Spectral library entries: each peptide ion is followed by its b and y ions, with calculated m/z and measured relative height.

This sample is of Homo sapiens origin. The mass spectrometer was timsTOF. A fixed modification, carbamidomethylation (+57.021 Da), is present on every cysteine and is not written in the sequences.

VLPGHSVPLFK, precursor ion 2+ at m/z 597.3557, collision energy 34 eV
504.318,1.00 [y4]
591.325,0.53 [b6]
690.393,0.35 [b7]
690.419,0.37 [y6]
787.446,0.24 [b8]
827.477,0.50 [y7]
884.499,0.43 [y8]
900.530,0.36 [b9]
981.552,0.38 [y9]

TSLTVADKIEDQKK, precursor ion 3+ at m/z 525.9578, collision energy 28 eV
403.219,0.16 [b4]
403.266,0.29 [y3]
518.293,0.30 [y4]
537.793,0.32 [y9(2+)]
587.304,0.11 [b11(2+)]
587.327,0.51 [y10(2+)]
637.851,1.00 [y11(2+)]
647.336,0.12 [y5]
694.393,0.58 [y12(2+)]
715.380,0.18 [b13(2+)]
737.909,0.41 [y13(2+)]
760.420,0.24 [y6]
816.446,0.10 [b8]
888.515,0.34 [y7]
1003.542,0.21 [y8]
1074.579,0.22 [y9]

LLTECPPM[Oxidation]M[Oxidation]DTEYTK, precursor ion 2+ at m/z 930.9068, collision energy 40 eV
328.223,1.00 [b3]
411.224,0.75 [y3]
457.266,0.62 [b4]
540.266,0.41 [y4]
617.296,0.93 [b5]
641.314,0.42 [y5]
714.349,0.85 [b6]
811.402,0.33 [b7]
1050.412,0.47 [y8]
1147.465,0.35 [y9]
1244.517,0.62 [y10]
1404.548,0.46 [y11]
1450.590,0.32 [b12]
1634.638,0.20 [y13]

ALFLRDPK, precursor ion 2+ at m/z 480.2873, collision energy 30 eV
244.166,0.17 [y2]
332.197,0.10 [b3]
515.294,0.07 [y4]
601.382,0.06 [b5]
628.378,0.08 [y5]
716.409,1.00 [b6]
775.446,0.14 [y6]
813.462,0.06 [b7]
888.530,0.04 [y7]

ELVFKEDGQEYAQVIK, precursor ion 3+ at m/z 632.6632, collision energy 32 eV
243.134,0.46 [b2]
260.197,0.17 [y2]
342.202,0.23 [b3]
359.265,0.24 [y3]
361.216,0.55 [y6(2+)]
487.324,0.33 [y4]
558.361,1.00 [y5]
617.366,0.19 [b5]
669.814,0.37 [b11(2+)]
704.359,0.46 [y12(2+)]
705.333,0.33 [b12(2+)]
721.424,0.94 [y6]
746.408,0.38 [b6]
769.362,0.25 [b13(2+)]
777.894,0.81 [y13(2+)]
818.896,0.22 [b14(2+)]
827.428,0.94 [y14(2+)]
850.467,0.81 [y7]
861.435,0.25 [b7]
883.970,0.36 [y15(2+)]
918.457,0.21 [b8]
978.525,0.31 [y8]
1035.547,0.18 [y9]
1046.515,0.19 [b9]
1150.574,0.21 [y10]
1175.558,0.17 [b10]
1279.616,0.20 [y11]
1407.711,0.25 [y12]

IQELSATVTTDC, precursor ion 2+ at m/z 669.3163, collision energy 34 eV
294.075,0.99 [y2]
371.193,0.61 [b3]
395.123,0.35 [y3]
484.277,1.00 [b4]
496.171,0.87 [y4]
571.309,0.40 [b5]
642.346,0.22 [b6]
696.287,0.23 [y6]
743.393,0.34 [b7]
842.462,0.31 [b8]
1096.483,0.26 [y10]

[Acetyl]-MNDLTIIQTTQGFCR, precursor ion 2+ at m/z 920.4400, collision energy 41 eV
288.101,0.29 [b2]
335.150,0.30 [y2]
403.128,1.00 [b3]
516.212,0.45 [b4]
539.240,0.46 [y4]
617.260,0.56 [b5]
667.298,0.62 [y5]
730.344,0.45 [b6]
768.346,0.40 [y6]
843.428,0.53 [b7]
869.393,0.44 [y7]
997.452,0.46 [y8]
1072.534,0.52 [b9]
1110.536,0.80 [y9]
1223.620,0.36 [y10]
1324.668,0.30 [y11]
1552.779,0.42 [y13]